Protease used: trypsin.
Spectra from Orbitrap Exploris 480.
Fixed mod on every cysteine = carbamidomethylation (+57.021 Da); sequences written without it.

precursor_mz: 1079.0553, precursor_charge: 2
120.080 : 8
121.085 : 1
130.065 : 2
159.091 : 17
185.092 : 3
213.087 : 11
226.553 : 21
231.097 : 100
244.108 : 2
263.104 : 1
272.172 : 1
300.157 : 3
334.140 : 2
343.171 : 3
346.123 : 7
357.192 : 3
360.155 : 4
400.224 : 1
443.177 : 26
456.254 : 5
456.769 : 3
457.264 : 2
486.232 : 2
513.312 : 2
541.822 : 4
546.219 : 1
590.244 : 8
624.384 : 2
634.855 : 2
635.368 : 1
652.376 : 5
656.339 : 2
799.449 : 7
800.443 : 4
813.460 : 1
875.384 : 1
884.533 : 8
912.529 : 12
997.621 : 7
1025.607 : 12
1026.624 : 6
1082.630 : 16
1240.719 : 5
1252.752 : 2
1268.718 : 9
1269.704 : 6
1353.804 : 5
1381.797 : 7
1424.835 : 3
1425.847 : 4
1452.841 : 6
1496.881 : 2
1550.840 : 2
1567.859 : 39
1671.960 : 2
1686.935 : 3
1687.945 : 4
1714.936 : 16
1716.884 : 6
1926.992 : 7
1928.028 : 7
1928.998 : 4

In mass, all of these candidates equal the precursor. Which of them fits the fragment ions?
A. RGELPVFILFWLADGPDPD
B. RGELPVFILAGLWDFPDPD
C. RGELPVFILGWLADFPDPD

Best fit: C
Ion types: b and y; matched: 12 for A, 15 for B and 20 for C.

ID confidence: 99%
Assigned peaks: y2 +PD 231.097; y3 +D 346.123; y4 +P 443.177; y5 +F 590.244; b3 +RGE 343.171; b4 +L 456.254; b6 +PV 652.376; b7 +F 799.449; b8 +I 912.529; b9 +L 1025.607; b9²⁺ 513.312; b10 +G 1082.630; b10²⁺ 541.822; b11 +W 1268.718; b11²⁺ 634.855; b12 +L 1381.797; b13 +A 1452.841; b14 +D 1567.859; b15 +F 1714.936; b17 +PD 1926.992; y2-H2O 213.087; b14-NH3 1550.840; a6 624.384; a8 884.533; a9 997.621; a11 1240.719; a12 1353.804; a13 1424.835; a15 1686.935; GW internal 244.108; DF internal 263.104; GEL internal 300.157; ADF internal 334.140; LGW internal 357.192; DFP internal 360.155; WLAD internal 486.232; imm. F 120.080; imm. W 159.091; imm. F isotope 121.085; a13 isotope 1425.847; a15 isotope 1687.945